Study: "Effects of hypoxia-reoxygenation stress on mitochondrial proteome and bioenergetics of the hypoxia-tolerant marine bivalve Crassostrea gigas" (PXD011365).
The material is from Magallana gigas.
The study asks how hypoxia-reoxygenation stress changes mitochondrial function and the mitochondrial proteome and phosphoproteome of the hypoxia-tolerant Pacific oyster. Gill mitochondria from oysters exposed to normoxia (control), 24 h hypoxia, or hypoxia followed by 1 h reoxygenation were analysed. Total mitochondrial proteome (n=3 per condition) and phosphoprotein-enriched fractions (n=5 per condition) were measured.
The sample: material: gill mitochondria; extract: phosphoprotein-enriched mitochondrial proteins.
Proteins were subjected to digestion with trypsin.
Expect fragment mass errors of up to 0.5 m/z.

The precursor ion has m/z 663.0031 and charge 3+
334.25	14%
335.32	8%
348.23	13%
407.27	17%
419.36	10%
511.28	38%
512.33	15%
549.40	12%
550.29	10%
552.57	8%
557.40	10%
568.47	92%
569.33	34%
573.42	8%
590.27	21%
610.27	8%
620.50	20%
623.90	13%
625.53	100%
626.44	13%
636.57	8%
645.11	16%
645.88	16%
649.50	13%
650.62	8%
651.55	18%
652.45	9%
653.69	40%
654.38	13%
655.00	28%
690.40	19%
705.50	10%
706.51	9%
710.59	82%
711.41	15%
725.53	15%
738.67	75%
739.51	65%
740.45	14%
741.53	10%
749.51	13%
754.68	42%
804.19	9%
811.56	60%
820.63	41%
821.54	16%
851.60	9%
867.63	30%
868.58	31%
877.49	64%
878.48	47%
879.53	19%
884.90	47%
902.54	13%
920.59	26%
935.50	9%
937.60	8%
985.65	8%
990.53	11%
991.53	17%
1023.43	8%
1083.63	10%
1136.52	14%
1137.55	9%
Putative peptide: YAGASAGAMTAALLAVGYNSK
Probability correct: 90%
Close rivals: -
Modified residues: none
Chemical formula: C87H139N23O28S
Theoretical neutral mass: 1985.9881 Da
Precursor error: -0.3 ppm
Backbone bonds with an ion: 7 of 20
Order not shown by the fragments: Y1-G7, A8-A12, A15-V16, N19-K21
Fragment ions:
mz,ion
348.23,y3
511.28,y4
568.47,y5
569.33,y5 M+1
625.53,b14^2
649.50,b8 or y6-H2O
705.50,y14^2
710.59,b16^2
738.67,y7
811.56,b18-H2O^2
820.63,b18^2
851.60,y8
1023.43,b12
1136.52,b13
1137.55,b13 M+1